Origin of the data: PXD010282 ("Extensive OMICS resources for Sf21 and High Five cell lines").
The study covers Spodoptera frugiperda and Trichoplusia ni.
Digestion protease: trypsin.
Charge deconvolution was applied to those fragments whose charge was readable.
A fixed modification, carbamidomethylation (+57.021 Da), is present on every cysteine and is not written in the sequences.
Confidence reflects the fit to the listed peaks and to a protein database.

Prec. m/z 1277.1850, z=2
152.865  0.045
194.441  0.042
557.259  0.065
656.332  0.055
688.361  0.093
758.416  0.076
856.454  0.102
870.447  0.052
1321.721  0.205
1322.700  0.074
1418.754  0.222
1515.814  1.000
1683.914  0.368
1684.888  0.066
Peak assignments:
y6+	688.361
y8+ +PA	856.454
y13+	1321.721
y14+ +P	1418.754
y15+ +P	1515.814
y15++	758.416
y17+ +PA	1683.914
b9+	870.447
internal-PSTEAA	557.259
Proposed sequence: VLTPSTEAAPAPPPPVATPAPQTQSK (prob. 0.60)